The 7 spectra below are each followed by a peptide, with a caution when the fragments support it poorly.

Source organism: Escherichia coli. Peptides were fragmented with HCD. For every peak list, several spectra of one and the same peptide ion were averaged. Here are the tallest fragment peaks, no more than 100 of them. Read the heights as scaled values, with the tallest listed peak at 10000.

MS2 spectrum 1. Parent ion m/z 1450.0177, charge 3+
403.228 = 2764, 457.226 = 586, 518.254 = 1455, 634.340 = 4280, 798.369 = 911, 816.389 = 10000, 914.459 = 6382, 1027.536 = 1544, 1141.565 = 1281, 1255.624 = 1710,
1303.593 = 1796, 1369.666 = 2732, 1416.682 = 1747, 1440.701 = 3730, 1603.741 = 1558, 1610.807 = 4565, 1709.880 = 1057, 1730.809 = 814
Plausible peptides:
- IVEDMASGLSHYLADQGFDSLQ[Deamidated]EMVGLANNNIVPAEDLDR | medium
- IVEDMASGLSHYLADQ[Deamidated]GFDSLQEMVGLANNNIVPAEDLDR | very low
The fragments leave the site open.
Annotation (best match): 403.228 (y3), 457.226 (b4), 518.254 (y4), 914.459 (y8), 1027.536 (y9), 1255.624 (y11), 1303.593 (b12), 1369.666 (y12), 1416.682 (b13), 1440.701 (y13), 1610.807 (y15), 1709.880 (y16), 1730.809 (b16)

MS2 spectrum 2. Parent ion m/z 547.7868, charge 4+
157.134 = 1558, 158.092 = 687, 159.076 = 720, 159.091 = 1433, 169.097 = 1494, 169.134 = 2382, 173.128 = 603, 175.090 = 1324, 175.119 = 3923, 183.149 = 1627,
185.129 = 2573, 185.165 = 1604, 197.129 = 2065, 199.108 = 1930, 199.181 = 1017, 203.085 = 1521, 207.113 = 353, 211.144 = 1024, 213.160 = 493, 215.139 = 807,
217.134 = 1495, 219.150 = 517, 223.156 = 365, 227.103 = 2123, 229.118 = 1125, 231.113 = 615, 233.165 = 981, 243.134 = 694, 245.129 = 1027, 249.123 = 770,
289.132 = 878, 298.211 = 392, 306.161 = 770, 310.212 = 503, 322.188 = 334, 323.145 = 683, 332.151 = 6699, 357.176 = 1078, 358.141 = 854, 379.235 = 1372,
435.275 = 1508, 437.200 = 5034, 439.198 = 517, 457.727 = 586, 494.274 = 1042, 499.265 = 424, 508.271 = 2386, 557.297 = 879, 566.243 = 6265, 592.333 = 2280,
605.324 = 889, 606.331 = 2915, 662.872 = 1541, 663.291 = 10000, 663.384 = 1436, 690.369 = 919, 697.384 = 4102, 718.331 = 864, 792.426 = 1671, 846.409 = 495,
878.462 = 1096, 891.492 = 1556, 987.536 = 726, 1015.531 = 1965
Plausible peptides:
- IAIHLN[Deamidated]DTHPVLSIPEMMR | high
Share of listed intensity explained: 56%
Annotation: 157.134 (a2), 158.092 (y1-NH3), 169.134 (int. PV-CO), 175.119 (y1), 183.149 (int. IP-CO), 185.129 (b2), 185.165 (int. VL-CO), 197.129 (int. PV), 199.108 (int. PE-CO), 211.144 (int. IP), 213.160 (int. VL), 227.103 (int. PE), 229.118 (int. LN[Deamidated]), 289.132 (y2-NH3), 298.211 (b3), 306.161 (y2), 310.212 (int. PVL), 322.188 (int. AIH), 323.145 (y5-H2O++), 332.151 (y5++), 358.141 (int. PEM), 435.275 (b4), 437.200 (y3), 566.243 (y4), 663.291 (y5), 663.384 (b6)

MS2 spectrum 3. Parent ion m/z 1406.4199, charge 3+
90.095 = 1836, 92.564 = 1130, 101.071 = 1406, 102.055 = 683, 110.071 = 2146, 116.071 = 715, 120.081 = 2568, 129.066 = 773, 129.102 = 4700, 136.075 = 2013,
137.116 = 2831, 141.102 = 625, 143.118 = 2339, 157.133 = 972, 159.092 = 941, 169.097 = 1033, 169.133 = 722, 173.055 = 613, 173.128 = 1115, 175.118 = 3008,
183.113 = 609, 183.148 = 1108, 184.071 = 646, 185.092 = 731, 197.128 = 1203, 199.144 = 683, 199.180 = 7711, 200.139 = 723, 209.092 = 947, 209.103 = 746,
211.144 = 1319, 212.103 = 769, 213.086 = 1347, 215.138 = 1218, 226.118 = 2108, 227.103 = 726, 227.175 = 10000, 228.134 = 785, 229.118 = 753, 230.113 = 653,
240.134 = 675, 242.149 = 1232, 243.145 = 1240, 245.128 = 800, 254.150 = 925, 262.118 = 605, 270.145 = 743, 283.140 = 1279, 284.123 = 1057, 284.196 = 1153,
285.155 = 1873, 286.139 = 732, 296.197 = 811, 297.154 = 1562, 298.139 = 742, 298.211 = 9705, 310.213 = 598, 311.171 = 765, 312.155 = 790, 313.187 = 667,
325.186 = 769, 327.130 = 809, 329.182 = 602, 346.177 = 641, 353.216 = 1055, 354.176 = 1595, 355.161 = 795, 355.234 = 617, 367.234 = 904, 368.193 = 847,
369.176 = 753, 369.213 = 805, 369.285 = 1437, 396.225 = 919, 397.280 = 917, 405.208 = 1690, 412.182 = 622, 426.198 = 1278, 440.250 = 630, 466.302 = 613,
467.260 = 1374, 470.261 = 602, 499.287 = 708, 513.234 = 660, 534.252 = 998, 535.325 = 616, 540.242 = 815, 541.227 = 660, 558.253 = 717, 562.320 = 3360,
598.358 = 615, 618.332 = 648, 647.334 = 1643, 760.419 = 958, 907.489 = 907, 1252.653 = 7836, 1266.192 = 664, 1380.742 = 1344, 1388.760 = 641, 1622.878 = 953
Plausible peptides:
- IIAVNSLDGALTNNEQTASGGVVVATVNKKPFTFILETER | fairly high
Share of listed intensity explained: 45%
Annotation: 101.071 (imm Q), 102.055 (imm E), 120.081 (imm F), 175.118 (y1), 199.180 (a2), 227.175 (b2), 242.149 (int. GAL), 284.196 (int. IAV), 285.155 (int. AVN), 286.139 (int. LDG), 298.211 (b3), 311.171 (int. LTN-H2O), 313.187 (int. GGVV), 329.182 (int. LTN), 346.177 (int. PFT), 355.234 (int. GVVV), 369.285 (a4), 397.280 (b4), 405.208 (y3), 534.252 (y4), 598.358 (b6), 647.334 (y5), 760.419 (y6), 907.489 (y7), 1252.653 (y10), 1380.742 (y11), 1622.878 (y13)

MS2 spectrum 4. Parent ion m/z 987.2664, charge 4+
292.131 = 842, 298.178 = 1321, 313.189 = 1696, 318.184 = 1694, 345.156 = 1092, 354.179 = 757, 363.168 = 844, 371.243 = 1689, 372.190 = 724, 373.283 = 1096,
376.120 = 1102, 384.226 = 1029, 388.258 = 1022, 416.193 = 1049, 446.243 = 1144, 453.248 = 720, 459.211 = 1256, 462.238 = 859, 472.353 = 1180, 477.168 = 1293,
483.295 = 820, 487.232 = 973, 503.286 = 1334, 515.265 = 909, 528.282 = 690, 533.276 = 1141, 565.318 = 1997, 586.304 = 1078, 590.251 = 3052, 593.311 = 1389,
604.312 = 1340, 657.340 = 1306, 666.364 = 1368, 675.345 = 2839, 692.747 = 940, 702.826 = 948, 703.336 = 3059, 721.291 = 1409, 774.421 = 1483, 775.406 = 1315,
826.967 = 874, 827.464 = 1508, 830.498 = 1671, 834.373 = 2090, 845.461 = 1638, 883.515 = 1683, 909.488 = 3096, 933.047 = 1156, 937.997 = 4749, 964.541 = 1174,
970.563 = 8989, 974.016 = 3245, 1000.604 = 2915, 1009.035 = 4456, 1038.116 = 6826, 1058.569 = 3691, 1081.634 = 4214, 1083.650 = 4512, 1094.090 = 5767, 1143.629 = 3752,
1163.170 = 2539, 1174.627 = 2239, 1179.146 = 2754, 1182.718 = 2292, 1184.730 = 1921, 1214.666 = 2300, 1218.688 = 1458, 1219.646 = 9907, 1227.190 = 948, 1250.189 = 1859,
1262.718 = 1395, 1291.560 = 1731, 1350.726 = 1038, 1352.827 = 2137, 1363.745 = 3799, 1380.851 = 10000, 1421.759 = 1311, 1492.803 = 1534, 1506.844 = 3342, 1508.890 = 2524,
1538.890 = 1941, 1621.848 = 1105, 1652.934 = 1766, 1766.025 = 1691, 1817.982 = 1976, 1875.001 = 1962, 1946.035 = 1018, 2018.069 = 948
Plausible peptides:
- ITDEMLMSASETLAQYSPLVLNGEGLVLPELKDIQK | high
Share of listed intensity explained: 37%
Annotation: 298.178 (int. SPL), 313.189 (int. LAQ), 363.168 (int. AQY), 376.120 (int. DEM), 384.226 (int. VLNG), 388.258 (y3), 459.211 (b4), 477.168 (int. TDEM), 503.286 (y4), 590.251 (b5), 675.345 (a6), 703.336 (b6), 826.967 (y15++), 827.464 (y15++ M+1), 834.373 (b7), 883.515 (y16++), 933.047 (y17++), 970.563 (y8), 1038.116 (y19++), 1081.634 (y20++), 1083.650 (y9), 1163.170 (y21++), 1182.718 (y10), 1218.688 (y22-NH3++), 1227.190 (y22++), 1262.718 (y23++), 1291.560 (b12-H2O), 1352.827 (y12), 1538.890 (y14), 1652.934 (y15), 1766.025 (y16)

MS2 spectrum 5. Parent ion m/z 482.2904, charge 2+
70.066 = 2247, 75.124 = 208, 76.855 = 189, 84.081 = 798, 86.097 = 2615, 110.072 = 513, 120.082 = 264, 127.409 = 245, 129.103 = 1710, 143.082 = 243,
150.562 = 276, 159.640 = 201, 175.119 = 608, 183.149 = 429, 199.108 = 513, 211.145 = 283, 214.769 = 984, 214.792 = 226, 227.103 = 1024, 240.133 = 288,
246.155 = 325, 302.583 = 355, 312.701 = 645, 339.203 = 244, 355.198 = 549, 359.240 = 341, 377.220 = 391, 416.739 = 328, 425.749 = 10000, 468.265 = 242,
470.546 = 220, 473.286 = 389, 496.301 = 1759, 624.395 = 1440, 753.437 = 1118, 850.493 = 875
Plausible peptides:
- IPEKHLAR | high
Share of listed intensity explained: 82%
Annotation: 70.066 (imm P), 84.081 (imm K-NH3), 86.097 (imm L/I), 110.072 (imm H), 175.119 (y1), 183.149 (a2), 199.108 (int. PE-CO), 211.145 (b2), 227.103 (int. PE), 246.155 (y2), 312.701 (y5++), 355.198 (int. PEK), 359.240 (y3), 377.220 (y6++), 416.739 (y7-H2O++), 425.749 (y7++), 473.286 (precursor-H2O++), 496.301 (y4), 624.395 (y5), 753.437 (y6), 850.493 (y7)

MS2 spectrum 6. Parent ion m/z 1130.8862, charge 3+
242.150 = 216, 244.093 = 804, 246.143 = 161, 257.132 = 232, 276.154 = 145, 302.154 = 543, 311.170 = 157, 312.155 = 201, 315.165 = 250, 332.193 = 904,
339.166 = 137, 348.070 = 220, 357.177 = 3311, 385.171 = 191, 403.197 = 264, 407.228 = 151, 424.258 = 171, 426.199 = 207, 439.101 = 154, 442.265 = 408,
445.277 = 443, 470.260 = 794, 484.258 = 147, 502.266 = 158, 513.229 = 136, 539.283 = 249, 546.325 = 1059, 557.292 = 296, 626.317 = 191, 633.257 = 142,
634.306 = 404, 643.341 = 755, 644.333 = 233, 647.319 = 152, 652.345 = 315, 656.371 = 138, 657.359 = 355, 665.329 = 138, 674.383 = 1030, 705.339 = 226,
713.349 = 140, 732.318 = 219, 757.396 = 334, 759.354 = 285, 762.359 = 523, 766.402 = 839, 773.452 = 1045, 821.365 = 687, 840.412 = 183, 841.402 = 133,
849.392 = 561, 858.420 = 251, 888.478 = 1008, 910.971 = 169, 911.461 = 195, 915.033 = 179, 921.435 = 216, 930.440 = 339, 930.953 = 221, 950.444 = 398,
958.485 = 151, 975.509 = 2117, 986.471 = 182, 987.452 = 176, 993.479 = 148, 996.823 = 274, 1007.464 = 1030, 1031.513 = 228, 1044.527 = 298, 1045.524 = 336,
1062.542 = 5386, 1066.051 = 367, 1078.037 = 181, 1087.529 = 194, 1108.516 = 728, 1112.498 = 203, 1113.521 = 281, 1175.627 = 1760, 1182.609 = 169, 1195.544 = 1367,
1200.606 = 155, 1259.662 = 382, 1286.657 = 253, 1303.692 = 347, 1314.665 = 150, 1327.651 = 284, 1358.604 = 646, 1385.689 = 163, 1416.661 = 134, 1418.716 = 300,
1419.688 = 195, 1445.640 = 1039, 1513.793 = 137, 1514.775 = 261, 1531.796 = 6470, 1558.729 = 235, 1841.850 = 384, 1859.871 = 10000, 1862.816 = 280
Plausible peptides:
- IDQLSSDVQTLNAKVDQLSNDVNAM[Oxidation]RSDVQA | fairly high
Share of listed intensity explained: 33%
Annotation: 315.165 (int. LSN), 339.166 (b3-H2O), 357.177 (b3), 442.265 (a4), 470.260 (b4), 539.283 (b5-H2O), 557.292 (b5), 626.317 (b6-H2O), 644.333 (b6), 757.396 (b14++), 759.354 (b7), 840.412 (b8-H2O), 841.402 (b8-NH3), 858.420 (b8), 930.440 (y17-H2O++), 930.953 (y17-H2O++ M+1), 958.485 (a9), 986.471 (b9), 1007.464 (y9), 1087.529 (b10), 1182.609 (b11-H2O), 1200.606 (b11), 1286.657 (a12), 1314.665 (b12), 1385.689 (b13), 1513.793 (b14), 1859.871 (y17-H2O)

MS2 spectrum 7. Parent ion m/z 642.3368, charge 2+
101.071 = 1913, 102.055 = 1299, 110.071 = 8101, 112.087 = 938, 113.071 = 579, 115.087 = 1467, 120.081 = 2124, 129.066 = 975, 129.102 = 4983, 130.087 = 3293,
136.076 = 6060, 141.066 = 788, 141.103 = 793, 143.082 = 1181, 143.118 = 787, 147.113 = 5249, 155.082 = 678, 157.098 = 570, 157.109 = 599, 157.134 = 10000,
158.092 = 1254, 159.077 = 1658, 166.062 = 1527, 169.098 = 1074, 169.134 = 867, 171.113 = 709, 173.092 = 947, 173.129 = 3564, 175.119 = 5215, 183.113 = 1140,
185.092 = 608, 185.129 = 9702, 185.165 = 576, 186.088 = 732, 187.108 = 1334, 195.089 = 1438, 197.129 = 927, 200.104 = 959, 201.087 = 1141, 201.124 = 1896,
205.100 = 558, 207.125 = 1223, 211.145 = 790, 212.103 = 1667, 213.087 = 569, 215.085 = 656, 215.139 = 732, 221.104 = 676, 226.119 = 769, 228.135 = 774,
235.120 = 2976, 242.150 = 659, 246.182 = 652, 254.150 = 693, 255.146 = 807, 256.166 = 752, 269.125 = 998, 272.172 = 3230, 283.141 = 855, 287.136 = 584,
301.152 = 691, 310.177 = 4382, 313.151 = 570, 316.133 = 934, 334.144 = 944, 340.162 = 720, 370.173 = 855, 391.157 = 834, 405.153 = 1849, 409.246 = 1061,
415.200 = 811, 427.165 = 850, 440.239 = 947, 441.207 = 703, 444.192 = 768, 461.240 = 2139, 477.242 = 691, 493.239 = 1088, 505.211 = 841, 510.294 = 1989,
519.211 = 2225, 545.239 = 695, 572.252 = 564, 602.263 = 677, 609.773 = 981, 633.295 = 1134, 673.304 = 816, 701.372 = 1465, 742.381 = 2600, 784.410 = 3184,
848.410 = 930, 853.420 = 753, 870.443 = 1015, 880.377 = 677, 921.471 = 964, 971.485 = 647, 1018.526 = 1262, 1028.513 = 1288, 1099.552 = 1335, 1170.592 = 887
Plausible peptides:
- IAAGTQTMTVYK | high
Share of listed intensity explained: 40%
Annotation: 101.071 (imm Q), 129.102 (y1-H2O), 130.087 (y1-NH3), 136.076 (imm Y), 147.113 (y1), 157.134 (a2), 185.129 (b2), 200.104 (int. AAG), 256.166 (b3), 269.125 (int. GTQ-H2O), 287.136 (int. GTQ), 301.152 (int. AAGT), 310.177 (y2), 316.133 (int. TMT-H2O), 334.144 (int. TMT), 409.246 (y3), 477.242 (y8-H2O++), 510.294 (y4), 742.381 (y6), 853.420 (y7-NH3), 870.443 (y7), 971.485 (y8), 1028.513 (y9), 1099.552 (y10), 1170.592 (y11)